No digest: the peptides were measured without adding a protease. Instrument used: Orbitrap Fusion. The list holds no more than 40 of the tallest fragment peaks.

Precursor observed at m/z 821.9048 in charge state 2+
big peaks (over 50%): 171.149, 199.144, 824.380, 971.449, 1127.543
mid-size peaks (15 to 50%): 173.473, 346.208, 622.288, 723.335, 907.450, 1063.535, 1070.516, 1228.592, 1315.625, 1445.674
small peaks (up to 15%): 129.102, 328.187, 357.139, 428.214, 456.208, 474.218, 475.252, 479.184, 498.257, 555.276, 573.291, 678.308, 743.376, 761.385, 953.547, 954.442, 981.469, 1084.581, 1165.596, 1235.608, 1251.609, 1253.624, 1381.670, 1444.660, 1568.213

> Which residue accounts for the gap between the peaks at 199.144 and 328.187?
The difference is 129.043, which corresponds to glutamate (E), residue mass 129.043.

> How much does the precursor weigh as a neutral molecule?
Result 1641.795 Da; calc: (m/z − 1.00728) × 2.

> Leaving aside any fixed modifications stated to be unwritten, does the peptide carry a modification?
Yep: oxidation on M11.

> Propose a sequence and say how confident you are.
VVESTGVFTTM[+15.9949]EKAGA
Match confidence: 99%
Other candidates: none close

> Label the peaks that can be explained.
mz,ion
171.149,a2
199.144,b2
328.187,b3
346.208,y4
475.252,y5
479.184,internal TTM[+15.9949]E
498.257,b5-H2O
555.276,b6-H2O
573.291,b6
622.288,y6
723.335,y7
824.380,y8
907.450,y9-CH4SO
971.449,y9
1070.516,y10
1127.543,y11
1228.592,y12
1315.625,y13
1444.660,y14

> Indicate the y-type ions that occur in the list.
y4, y5, y6, y7, y8, y9, y10, y11, y12, y13 and y14.

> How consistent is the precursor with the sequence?
The calculated m/z comes out at 821.9033, for an error of +1.9 ppm.

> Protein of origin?
Glyceraldehyde-3-phosphate dehydrogenase (GAPDH, P04406), residues 95 to 110.